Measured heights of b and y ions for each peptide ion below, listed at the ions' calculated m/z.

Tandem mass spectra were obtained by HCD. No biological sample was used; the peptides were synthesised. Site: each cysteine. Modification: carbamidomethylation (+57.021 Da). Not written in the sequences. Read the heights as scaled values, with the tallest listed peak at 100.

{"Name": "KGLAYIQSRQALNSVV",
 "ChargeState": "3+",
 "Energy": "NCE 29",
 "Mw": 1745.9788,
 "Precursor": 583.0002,
 "mzs": [118.086, 217.155, 370.245, 387.729, 509.296, 533.308, 573.325, 608.844, 646.392, 665.385, 722.407, 765.923, 774.451, 815.457],
 "intensities": [21, 6, 3, 1, 1, 7, 4, 24, 5, 39, 52, 100, 1, 19],
 "ann": ["y(1)", "y(2)", "b(4)", "b(7)^2+", "b(9)^2+", "b(5)", "b(10)^2+", "b(11)^2+", "b(6)", "b(12)^2+", "b(13)^2+", "b(14)^2+", "b(7)", "b(15)^2+"]}

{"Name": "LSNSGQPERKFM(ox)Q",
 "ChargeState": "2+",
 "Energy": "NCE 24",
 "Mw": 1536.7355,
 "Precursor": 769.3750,
 "mzs": [147.076, 201.123, 294.112, 315.166, 402.198, 441.180, 459.220, 476.239, 568.779, 569.275, 587.278, 612.296, 622.823, 669.317, 696.340, 712.833, 725.376, 813.374, 854.419, 951.472, 969.475, 1079.530, 1097.570, 1136.552, 1223.584, 1244.638],
 "intensities": [6, 4, 34, 4, 11, 17, 5, 15, 6, 23, 32, 18, 11, 40, 88, 39, 25, 11, 3, 100, 8, 10, 25, 13, 9, 24],
 "ann": ["y(1)", "b(2)", "y(2)", "b(3)", "b(4)", "y(3)", "b(5)", "y(7)^2+", "y(9)^2+", "y(4)", "b(6)", "y(10)^2+", "b(11)^2+", "y(11)^2+", "b(12)^2+", "y(12)^2+", "y(5)", "b(8)", "y(6)", "y(7)", "b(9)", "y(8)", "b(10)", "y(9)", "y(10)", "b(11)"]}

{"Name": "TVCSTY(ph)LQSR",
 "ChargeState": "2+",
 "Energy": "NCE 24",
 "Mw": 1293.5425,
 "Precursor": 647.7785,
 "mzs": [175.119, 201.123, 262.151, 361.154, 390.210, 448.186, 503.294, 547.720, 597.255, 746.323, 847.371, 934.403, 1094.434],
 "intensities": [2, 15, 4, 11, 3, 1, 4, 100, 3, 8, 11, 28, 34],
 "ann": ["y(1)", "b(2)", "y(2)", "b(3)", "y(3)", "b(4)", "y(4)", "y(8)^2+", "y(9)^2+", "y(5)", "y(6)", "y(7)", "y(8)"]}

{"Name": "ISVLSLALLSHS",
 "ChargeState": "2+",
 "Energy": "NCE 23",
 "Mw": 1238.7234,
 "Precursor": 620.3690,
 "mzs": [201.123, 243.109, 300.192, 330.141, 413.276, 443.225, 470.777, 500.308, 520.311, 556.309, 563.827, 567.848, 613.392, 627.346, 684.429, 740.430, 797.513, 827.462, 910.597, 940.546, 997.629, 1039.615, 1126.647],
 "intensities": [34, 14, 39, 31, 34, 36, 3, 12, 16, 38, 2, 17, 11, 64, 14, 38, 11, 100, 6, 56, 3, 31, 20],
 "ann": ["b(2)", "y(2)", "b(3)", "y(3)", "b(4)", "y(4)", "y(9)^2+", "b(5)", "y(10)^2+", "y(5)", "y(11)^2+", "b(11)^2+", "b(6)", "y(6)", "b(7)", "y(7)", "b(8)", "y(8)", "b(9)", "y(9)", "b(10)", "y(10)", "y(11)"]}

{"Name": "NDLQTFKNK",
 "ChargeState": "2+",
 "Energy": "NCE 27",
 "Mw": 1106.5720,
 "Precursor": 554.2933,
 "mzs": [147.113, 230.077, 261.156, 343.161, 383.216, 389.251, 439.758, 471.220, 497.272, 536.319, 572.267, 637.367, 719.336, 765.425, 847.431, 878.509, 961.474, 993.536],
 "intensities": [18, 100, 44, 71, 6, 19, 100, 14, 36, 24, 11, 78, 6, 81, 4, 54, 10, 6],
 "ann": ["y(1)", "b(2)", "y(2)", "b(3)", "y(6)^2+", "y(3)", "y(7)^2+", "b(4)", "y(8)^2+", "y(4)", "b(5)", "y(5)", "b(6)", "y(6)", "b(7)", "y(7)", "b(8)", "y(8)"]}

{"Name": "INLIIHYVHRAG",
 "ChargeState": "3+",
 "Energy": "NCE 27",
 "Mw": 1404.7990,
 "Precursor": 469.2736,
 "mzs": [228.134, 303.178, 341.218, 420.217, 440.236, 476.759, 533.301, 539.305, 589.843, 646.865, 702.368, 839.427, 952.511, 1065.595],
 "intensities": [38, 6, 17, 36, 15, 39, 31, 16, 73, 100, 28, 22, 12, 5],
 "ann": ["b(2)", "y(3)", "b(3)", "y(7)^2+", "y(4)", "y(8)^2+", "y(9)^2+", "y(5)", "y(10)^2+", "y(11)^2+", "y(6)", "y(7)", "y(8)", "y(9)"]}

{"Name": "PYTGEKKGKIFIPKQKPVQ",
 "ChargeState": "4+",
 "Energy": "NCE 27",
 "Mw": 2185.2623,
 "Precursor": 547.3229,
 "mzs": [147.076, 246.145, 261.123, 338.669, 343.198, 362.171, 402.716, 412.753, 431.227, 454.931, 471.293, 495.274, 504.320, 548.235, 551.816, 599.351, 609.040, 625.351, 642.723, 676.330, 680.738, 681.893, 691.930, 697.077, 727.446, 804.425, 824.499, 989.541],
 "intensities": [3, 7, 6, 2, 37, 2, 4, 5, 10, 6, 86, 41, 2, 12, 14, 2, 1, 2, 13, 2, 3, 4, 2, 8, 8, 100, 3, 6],
 "ann": ["y(1)", "y(2)", "b(2)", "b(6)^2+", "y(3)", "b(3)", "b(7)^2+", "y(7)^2+", "b(8)^2+", "b(12)^3+", "y(4)", "b(9)^2+", "y(13)^3+", "b(5)", "b(10)^2+", "y(5)", "y(16)^3+", "b(11)^2+", "y(17)^3+", "b(6)", "b(18)^3+", "b(12)^2+", "y(12)^2+", "y(18)^3+", "y(6)", "b(7)", "y(7)", "b(9)"]}

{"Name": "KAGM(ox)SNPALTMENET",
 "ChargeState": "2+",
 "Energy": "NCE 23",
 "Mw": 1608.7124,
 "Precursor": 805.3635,
 "mzs": [249.108, 363.151, 492.194, 494.250, 605.271, 623.234, 624.292, 681.313, 724.282, 745.834, 773.361, 837.366, 886.445, 987.493, 1005.456, 1118.533, 1247.576],
 "intensities": [8, 15, 13, 15, 20, 9, 12, 14, 21, 100, 40, 8, 83, 40, 9, 20, 20],
 "ann": ["y(2)", "y(3)", "y(4)", "b(10)^2+", "b(6)", "y(5)", "b(12)^2+", "b(13)^2+", "y(6)", "b(14)^2+", "b(8)", "y(7)", "b(9)", "b(10)", "y(9)", "b(11)", "b(12)"]}

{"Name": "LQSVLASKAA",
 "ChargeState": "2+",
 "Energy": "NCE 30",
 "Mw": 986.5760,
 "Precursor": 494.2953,
 "mzs": [161.092, 242.150, 280.674, 289.187, 329.182, 376.219, 428.250, 437.753, 447.256, 560.340, 612.372, 659.409, 746.441, 827.499, 874.499],
 "intensities": [7, 96, 1, 18, 20, 27, 7, 4, 33, 45, 2, 15, 100, 2, 8],
 "ann": ["y(2)", "b(2)", "y(6)^2+", "y(3)", "b(3)", "y(4)", "b(4)", "y(9)^2+", "y(5)", "y(6)", "b(6)", "y(7)", "y(8)", "b(8)", "y(9)"]}

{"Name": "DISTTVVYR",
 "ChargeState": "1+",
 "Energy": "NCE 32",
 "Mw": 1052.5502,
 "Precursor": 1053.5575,
 "mzs": [175.119, 229.118, 316.150, 338.182, 417.198, 437.251, 518.246, 536.319, 617.314, 637.367, 716.383, 738.414, 825.446, 938.531],
 "intensities": [44, 9, 9, 11, 3, 9, 9, 7, 12, 7, 6, 5, 6, 100],
 "ann": ["y(1)", "b(2)", "b(3)", "y(2)", "b(4)", "y(3)", "b(5)", "y(4)", "b(6)", "y(5)", "b(7)", "y(6)", "y(7)", "y(8)"]}

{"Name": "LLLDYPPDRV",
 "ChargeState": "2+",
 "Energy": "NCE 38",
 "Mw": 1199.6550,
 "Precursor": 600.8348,
 "mzs": [227.175, 274.187, 292.164, 389.214, 455.286, 486.267, 583.320, 746.383, 861.410, 974.494, 1087.578],
 "intensities": [58, 25, 12, 3, 4, 26, 99, 100, 33, 34, 5],
 "ann": ["b(2)", "y(2)", "y(5)^2+", "y(3)", "b(4)", "y(4)", "y(5)", "y(6)", "y(7)", "y(8)", "y(9)"]}